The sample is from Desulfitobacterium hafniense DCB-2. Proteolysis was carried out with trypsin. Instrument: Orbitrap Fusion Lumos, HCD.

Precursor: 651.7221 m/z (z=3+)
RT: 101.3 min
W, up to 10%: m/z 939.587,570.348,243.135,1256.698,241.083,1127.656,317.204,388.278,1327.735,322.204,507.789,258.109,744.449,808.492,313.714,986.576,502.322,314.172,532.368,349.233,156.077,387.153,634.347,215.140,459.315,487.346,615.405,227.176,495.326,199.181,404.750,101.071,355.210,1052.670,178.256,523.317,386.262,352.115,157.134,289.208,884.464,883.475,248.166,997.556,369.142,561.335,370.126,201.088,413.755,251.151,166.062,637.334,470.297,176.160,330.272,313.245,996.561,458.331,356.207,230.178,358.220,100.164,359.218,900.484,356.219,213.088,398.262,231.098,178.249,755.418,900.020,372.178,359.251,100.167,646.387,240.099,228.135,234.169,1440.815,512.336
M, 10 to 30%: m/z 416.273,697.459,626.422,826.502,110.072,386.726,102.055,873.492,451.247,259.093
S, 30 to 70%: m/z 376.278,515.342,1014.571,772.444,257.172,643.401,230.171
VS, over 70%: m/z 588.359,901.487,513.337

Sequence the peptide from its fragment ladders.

In neutral form, the 3+ precursor at m/z 651.7221 has a mass of 1952.144 Da.

The y series goes from the C-terminus, and its starting value is water plus a proton (19.018):
y1 376.278: +357.260 = K(+229.16)
y2 513.337: +137.059 = H
y3 626.422: +113.085 = L/I
y4 697.459: +71.037 = A
y5 826.502: +129.043 = E
y6 939.587: +113.085 = L/I
y7 1052.670: +113.083 = L/I
What is left from the last y ion to MH+: 900.48 = residues left unassigned

The b series goes from the N-terminus, and its starting value is a proton (1.007):
b1 317.204: +316.197 = S with the terminal +229.16
b2 416.273: +99.069 = V
b3 515.342: +99.069 = V
b4 643.401: +128.059 = Q
b5 772.444: +129.043 = E
b6 901.487: +129.043 = E
b7 1014.571: +113.084 = L/I
b8 1127.656: +113.085 = L/I
b9 1256.698: +129.042 = E
b10 1327.735: +71.037 = A
b11 1440.815: +113.080 = L/I
What is left from the last b ion to MH+ less water: 494.33 = a gap that fits H + K(+229.16) (order open)

The match is the peptide [+229.1629]-SVVQEELLEAIHK[+229.1629]. Its calculated mass is 1952.135 Da. Note that the steps do not separate L from I.

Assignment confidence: 99%
Assigned peaks:
101.071: Imm-Q
102.055: Imm-E
110.072: Imm-H
199.181: internal-LL-CO
201.088: internal-EA
215.140: internal-EL-CO
227.176: internal-LL
228.135: internal-VQ
230.171: cleaved tag
231.098: internal-EE-CO
240.099: internal-QE-H2O
241.083: internal-EE-H2O
243.135: internal-EL
251.151: internal-IH
257.172: y2²⁺
258.109: internal-QE
259.093: internal-EE
289.208: a1
313.714: y3²⁺
314.172: internal-LEA
317.204: b1
349.233: y4²⁺
356.219: internal-ELL
359.251: y1-NH3
369.142: internal-QEE-H2O
372.178: internal-EEL
376.278: y1
387.153: internal-QEE
388.278: a2
398.262: b2-H2O
404.750: y5-H2O²⁺
413.755: y5²⁺
416.273: b2
470.297: y6²⁺
487.346: a3
495.326: y2-H2O
513.337: y2
515.342: b3
615.405: a4
626.422: y3
643.401: b4
697.459: y4
744.449: a5
755.418: b5-NH3
772.444: b5
808.492: y5-H2O
826.502: y5
873.492: a6
883.475: b6-H2O
884.464: b6-NH3
901.487: b6
939.587: y6
986.576: a7
996.561: b7-H2O
1014.571: b7
1052.670: y7
1127.656: b8
1256.698: b9
1327.735: b10
1440.815: b11